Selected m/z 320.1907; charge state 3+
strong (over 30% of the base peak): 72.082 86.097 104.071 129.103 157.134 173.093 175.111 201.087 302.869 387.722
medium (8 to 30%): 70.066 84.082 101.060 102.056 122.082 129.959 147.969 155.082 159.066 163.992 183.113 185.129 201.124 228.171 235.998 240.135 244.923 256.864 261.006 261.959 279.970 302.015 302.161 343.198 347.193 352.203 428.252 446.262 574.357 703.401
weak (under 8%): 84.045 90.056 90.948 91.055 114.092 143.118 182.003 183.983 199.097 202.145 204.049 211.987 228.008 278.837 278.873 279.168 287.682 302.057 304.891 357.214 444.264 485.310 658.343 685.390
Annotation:
y1 +A: 90.056
y3 +KE: 347.193
y4 +V: 446.262
y5 +K: 574.357
y5^2+: 287.682
y6 +E: 703.401
y6^2+: 352.203
y7^2+ +A: 387.722
y8^2+ +L: 444.264
b2 +AL: 185.129
y2-H2O: 201.087
y4-H2O: 428.252
y5-NH3^2+: 279.168
y6-H2O: 685.390
y6-H2O^2+: 343.198
a2: 157.134
a3: 228.171
internal-EKV: 357.214
internal-EKVK: 485.310
Imm-V: 72.082
Imm-E-H2O: 84.045
Imm-K-NH3: 84.082
Imm-L/I: 86.097
Imm-E: 102.056
Best candidate: ALAEKVKEA
Match probability: 0.99
Modifications: none; Molecular formula: C42H75N11O14; From protein: Gem-associated protein 4 (GEMIN4, P57678); Location: 288-296; Protein's organism: Homo sapiens; Neutral mass: 957.550 Da; Order not fixed by the main ion series: K7-E8

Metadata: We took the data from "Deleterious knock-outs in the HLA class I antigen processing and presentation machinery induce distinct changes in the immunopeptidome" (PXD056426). Derived from Homo sapiens. Conditions of this sample: strain: HAP1; material: cultured cells; extract: HLA class I immunopeptides (W6/32 immunoprecipitation). No enzymatic digestion preceded the measurement of these peptides. For these measurements the instrument was Q Exactive HF and fragmentation was done by HCD.